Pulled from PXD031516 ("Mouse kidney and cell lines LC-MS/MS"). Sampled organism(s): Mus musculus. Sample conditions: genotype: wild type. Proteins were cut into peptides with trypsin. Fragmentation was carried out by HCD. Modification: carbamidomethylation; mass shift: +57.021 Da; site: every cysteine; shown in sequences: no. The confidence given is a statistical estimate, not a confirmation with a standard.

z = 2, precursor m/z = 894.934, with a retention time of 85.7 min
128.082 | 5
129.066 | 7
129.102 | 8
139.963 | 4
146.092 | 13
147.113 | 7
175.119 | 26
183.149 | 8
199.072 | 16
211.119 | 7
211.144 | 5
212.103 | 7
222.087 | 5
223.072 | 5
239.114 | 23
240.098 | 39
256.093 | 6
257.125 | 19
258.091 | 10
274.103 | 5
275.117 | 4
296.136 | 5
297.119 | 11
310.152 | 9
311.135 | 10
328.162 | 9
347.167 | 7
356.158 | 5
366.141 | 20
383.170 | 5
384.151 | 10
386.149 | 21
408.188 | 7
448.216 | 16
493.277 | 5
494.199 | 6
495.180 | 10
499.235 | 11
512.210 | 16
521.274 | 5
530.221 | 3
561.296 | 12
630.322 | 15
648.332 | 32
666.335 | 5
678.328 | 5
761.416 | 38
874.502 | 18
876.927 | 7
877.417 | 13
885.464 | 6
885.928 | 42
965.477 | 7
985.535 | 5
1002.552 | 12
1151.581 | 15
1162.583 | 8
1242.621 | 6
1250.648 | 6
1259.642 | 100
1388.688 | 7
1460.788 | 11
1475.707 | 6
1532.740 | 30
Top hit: QQGSEPCQILSLTGDR 0.99
Modifications: only the fixed ones; Formula: C72H121N23O28S; Matched intensity: 68%; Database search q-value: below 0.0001; Protein's organism: Mus musculus; Precursor neutral mass: 1787.853 Da
Peak identities: y1 175.119, y3 347.167, y4 448.216, y5 561.296, y6 648.332, y7 761.416, y8 874.502, y9 1002.552, y10 1162.583, y11 1259.642, y11²⁺ 630.322, y12 1388.688, y13 1475.707, y14 1532.740, b2 257.125, b5 530.221, y9-NH3 985.535, y11-NH3 1242.621, b2-H2O 239.114, b2-NH3 240.098, b3-H2O 296.136, b3-NH3 297.119, b4-H2O 383.170, b4-NH3 384.151, b5-H2O 512.210, precursor-H2O²⁺ 885.928, internal-GSE-H2O 256.093, internal-PC 258.091, internal-GSE 274.103, internal-PCQ 386.149, internal-PCQI 499.235